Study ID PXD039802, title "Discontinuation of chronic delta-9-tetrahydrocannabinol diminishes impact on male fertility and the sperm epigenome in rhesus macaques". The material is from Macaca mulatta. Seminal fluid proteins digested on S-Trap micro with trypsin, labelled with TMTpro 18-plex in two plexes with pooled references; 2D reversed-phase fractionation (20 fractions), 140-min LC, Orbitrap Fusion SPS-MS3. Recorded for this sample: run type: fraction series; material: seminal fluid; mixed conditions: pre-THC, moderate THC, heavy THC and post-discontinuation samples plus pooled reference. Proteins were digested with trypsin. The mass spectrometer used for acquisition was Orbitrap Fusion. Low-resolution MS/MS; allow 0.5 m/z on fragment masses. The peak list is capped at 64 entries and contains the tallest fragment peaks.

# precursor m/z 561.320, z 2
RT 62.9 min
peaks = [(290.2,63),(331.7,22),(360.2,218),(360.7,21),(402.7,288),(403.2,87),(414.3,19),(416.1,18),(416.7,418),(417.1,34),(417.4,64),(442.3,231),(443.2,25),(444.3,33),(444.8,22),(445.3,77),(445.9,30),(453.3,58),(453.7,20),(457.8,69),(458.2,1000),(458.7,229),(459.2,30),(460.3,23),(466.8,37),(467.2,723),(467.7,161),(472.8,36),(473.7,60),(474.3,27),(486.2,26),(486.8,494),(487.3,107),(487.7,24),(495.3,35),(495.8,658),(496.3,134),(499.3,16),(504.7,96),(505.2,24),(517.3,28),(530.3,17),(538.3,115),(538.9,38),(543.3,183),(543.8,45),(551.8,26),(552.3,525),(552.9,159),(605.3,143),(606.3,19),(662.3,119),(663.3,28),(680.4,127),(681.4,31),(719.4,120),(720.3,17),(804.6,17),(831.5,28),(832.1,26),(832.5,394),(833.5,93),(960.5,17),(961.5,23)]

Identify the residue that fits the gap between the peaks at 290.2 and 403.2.
Gap: 113.0 | Match: leucine or isoleucine (L/I) | Residue mass: 113.1

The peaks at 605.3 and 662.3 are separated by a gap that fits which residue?
The distance between the peaks is 57.0, which fits the residue mass of glycine (G), 57.0.

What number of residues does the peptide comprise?
Peptide length = 8 residues.

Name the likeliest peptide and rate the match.
#1 (+304.21)-HYGGLTGL [firm]

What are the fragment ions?
290.2 y3, 403.2 y4, 517.3 y6, 680.4 y7, 442.3 b1, 605.3 b2, 662.3 b3, 719.4 b4, 360.2 b4++, 832.5 b5, 416.7 b5++, 467.2 b6++, 495.8 b7++, 499.3 y6-H2O, 552.3 prec-H2O++, 443.2 b1 13C, 606.3 b2 13C, 663.3 b3 13C, 681.4 y7 13C, 720.3 b4 13C, 833.5 b5 13C

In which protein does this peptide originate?
Phosphoglycerate mutase (PGAM1, F7GGM3), residues 151 to 158 (not unique: other genes encoding it, 3).